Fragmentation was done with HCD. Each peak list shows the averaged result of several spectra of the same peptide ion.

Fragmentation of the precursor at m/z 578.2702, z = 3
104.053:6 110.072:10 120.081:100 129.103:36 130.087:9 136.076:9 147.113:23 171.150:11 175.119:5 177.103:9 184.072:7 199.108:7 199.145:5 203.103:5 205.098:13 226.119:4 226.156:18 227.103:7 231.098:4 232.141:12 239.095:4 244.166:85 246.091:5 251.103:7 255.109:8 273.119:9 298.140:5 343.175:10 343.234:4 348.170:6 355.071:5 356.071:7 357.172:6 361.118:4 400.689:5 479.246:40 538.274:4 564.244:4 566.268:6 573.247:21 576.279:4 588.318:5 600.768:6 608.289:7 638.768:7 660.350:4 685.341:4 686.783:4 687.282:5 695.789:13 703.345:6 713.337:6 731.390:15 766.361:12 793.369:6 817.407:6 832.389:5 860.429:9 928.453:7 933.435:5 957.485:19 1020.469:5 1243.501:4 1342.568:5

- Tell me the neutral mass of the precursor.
  It is 1731.789 Da, since (m/z − 1.00728) × 3 gives that value.

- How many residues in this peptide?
  Peptide length = 15 residues.

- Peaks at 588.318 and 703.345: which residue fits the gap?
  The gap comes to 115.027. The residue that fits is aspartate (D), residue mass 115.027.

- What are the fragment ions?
  104.053 [imm(M)], 110.072 [imm(H)], 120.081 [imm(F)], 129.103 [y1-H2O], 130.087 [y1-NH3], 147.113 [y1], 177.103 [a2], 203.103 [internal TE-CO], 205.098 [b2], 226.156 [y2-H2O], 231.098 [internal TE], 244.166 [y2], 246.091 [internal MN], 343.175 [y6-H2O++], 343.234 [y3], 348.170 [b6-H2O++], 357.172 [b6++], 361.118 [internal DMN], 400.689 [b7++], 564.244 [b10-H2O++], 573.247 [b10++], 576.279 [b5], 588.318 [y5], 638.768 [b11++], 685.341 [y6-H2O], 686.783 [b12-H2O++], 687.282 [b12-NH3++], 695.789 [b12++], 703.345 [y6], 713.337 [b6], 793.369 [y14++], 832.389 [y7], 933.435 [y8], 1020.469 [y9]

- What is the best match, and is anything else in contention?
  FGNKEHSTEDMNVPK (confidence 0.99)

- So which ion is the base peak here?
  The signal at m/z 120.081 is annotated imm(F): the immonium ion of phenylalanine.